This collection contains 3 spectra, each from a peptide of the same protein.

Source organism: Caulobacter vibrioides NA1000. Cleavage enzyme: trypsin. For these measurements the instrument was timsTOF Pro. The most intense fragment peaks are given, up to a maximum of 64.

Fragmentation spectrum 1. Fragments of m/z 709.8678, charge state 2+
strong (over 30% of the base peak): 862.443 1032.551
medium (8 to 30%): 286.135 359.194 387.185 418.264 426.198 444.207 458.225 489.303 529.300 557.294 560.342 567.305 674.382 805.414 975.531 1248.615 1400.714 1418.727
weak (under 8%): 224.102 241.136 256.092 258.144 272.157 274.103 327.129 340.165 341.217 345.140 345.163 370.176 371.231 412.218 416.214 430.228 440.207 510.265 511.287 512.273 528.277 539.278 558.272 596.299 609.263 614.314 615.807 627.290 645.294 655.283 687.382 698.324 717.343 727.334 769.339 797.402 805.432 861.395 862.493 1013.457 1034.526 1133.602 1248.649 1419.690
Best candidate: VADTGIGMNAATVAK
P(correct): 99%
Matched peaks: {"y4": 418.26, "y5 +A": 489.30, "y6 +A": 560.34, "y7 +N": 674.38, "y8 +M": 805.43, "y9 +G": 862.44, "y10 +I": 975.53, "y11 +G": 1032.55, "y12 +T": 1133.60, "y12++": 567.31, "y13 +D": 1248.62, "b3 +VAD": 286.14, "b4 +T": 387.19, "b5 +G": 444.21, "b6 +I": 557.29, "b7 +G": 614.31, "y13-H2O++": 615.81, "b5-H2O": 426.20, "b6-H2O": 539.28, "b7-H2O": 596.30, "b8-H2O": 727.33, "a3": 258.14, "a4": 359.19, "a5": 416.21, "a6": 529.30, "precursor": 1418.73, "DTG-H2O internal": 256.09, "DTG internal": 274.10, "ADTG internal": 345.14}

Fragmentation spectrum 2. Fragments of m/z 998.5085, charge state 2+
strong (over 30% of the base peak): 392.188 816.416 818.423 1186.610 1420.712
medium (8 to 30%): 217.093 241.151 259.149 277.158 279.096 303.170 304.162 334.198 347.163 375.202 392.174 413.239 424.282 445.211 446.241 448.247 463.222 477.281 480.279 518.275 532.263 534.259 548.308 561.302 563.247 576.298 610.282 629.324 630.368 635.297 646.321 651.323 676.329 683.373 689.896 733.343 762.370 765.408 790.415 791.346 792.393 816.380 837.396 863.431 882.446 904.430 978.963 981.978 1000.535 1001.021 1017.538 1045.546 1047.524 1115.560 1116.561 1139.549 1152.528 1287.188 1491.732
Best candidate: IYDIAFSAADLGELAAAER
P(correct): 98%
Matched peaks: {"y2 +ER": 304.16, "y3 +A": 375.20, "y4 +A": 446.24, "y6 +LA": 630.37, "y8 +GE": 816.42, "y11 +ADL": 1115.56, "y12 +A": 1186.61, "y14 +FS": 1420.71, "y15 +A": 1491.73, "b2 +IY": 277.16, "b3 +D": 392.19, "b5 +IA": 576.30, "b2-H2O": 259.15, "b7-H2O": 792.39, "b8-H2O": 863.43, "a5": 548.31, "LGEL internal": 413.24, "YDIA internal": 463.22, "y11 iso1": 1116.56}

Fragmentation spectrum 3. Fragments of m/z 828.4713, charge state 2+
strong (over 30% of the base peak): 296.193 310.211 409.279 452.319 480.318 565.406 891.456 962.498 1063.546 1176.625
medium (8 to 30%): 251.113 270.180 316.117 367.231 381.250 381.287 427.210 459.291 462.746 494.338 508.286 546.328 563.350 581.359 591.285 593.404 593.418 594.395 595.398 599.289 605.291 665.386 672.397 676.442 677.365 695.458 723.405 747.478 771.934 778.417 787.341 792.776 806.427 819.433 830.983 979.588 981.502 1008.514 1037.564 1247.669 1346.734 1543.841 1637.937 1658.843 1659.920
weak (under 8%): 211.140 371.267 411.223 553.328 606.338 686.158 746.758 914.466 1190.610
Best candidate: LPVVALTADVMSAQIK
P(correct): 99%
Matched peaks: {"y4": 459.29, "y5 +S": 546.33, "y6 +M": 677.37, "y8 +DV": 891.46, "y9 +A": 962.50, "y10 +T": 1063.55, "y11 +L": 1176.63, "y12 +A": 1247.67, "y13 +V": 1346.73, "y14++ +V": 723.41, "y15++ +P": 771.93, "b2 +LP": 211.14, "b3 +V": 310.21, "b4 +V": 409.28, "b5 +A": 480.32, "b6 +L": 593.40, "b10": 979.59, "b7-H2O": 676.44, "b8-H2O": 747.48, "a4": 381.29, "a5": 452.32, "a6": 565.41, "VVA internal": 270.18}

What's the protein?
histidine kinase (CCNA_03171, A0A0H3CCG2).

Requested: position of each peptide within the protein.
IYDIAFSAADLGELAAAER (231-249), VADTGIGMNAATVAK (621-635), LPVVALTADVMSAQIK (792-807).

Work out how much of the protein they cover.
The coverage comes to 50 of 850 residues, or 6%.